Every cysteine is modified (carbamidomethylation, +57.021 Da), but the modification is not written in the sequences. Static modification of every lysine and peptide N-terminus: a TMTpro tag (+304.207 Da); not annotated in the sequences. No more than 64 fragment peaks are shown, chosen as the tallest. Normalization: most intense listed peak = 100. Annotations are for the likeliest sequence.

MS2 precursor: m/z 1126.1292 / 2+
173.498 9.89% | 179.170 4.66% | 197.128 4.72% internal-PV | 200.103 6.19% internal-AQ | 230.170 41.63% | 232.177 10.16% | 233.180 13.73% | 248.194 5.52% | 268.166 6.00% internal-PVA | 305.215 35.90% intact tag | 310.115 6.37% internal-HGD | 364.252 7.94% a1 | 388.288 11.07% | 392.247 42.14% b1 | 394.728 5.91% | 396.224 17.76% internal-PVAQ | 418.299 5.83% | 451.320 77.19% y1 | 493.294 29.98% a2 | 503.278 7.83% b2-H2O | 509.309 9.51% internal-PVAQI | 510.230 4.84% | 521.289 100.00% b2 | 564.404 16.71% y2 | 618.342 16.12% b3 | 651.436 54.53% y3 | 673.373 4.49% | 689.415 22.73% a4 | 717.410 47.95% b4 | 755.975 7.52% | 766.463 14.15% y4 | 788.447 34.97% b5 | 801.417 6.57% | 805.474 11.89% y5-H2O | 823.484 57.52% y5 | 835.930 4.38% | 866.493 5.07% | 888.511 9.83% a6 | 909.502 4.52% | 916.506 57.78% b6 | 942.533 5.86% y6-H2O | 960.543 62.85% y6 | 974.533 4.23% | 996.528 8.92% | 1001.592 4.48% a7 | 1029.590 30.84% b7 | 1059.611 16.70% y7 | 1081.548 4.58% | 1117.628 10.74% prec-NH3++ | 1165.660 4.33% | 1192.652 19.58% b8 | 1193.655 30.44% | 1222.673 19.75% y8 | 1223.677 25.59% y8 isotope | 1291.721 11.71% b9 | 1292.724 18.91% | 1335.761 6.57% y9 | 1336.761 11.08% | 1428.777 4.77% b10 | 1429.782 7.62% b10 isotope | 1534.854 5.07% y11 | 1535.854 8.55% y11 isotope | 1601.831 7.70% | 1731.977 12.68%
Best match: SEPVAQIYVHGDSLK - 0.99
Formula: C89[13C]14H165N21[15N]4O30 | Precursor error: -3.0 ppm | Matched intensity: 79% | Backbone bonds with an ion: 14 of 14 | From protein: Long-chain-fatty-acid--CoA ligase 6 (Acsl6, P33124) | Species: Rattus norvegicus | Residues the ladder does not order: none

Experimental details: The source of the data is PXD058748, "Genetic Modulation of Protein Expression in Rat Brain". organism=Rattus norvegicus. Sample conditions: material: whole brain. The enzyme used for digestion was trypsin. Instrument: Orbitrap Fusion, HCD.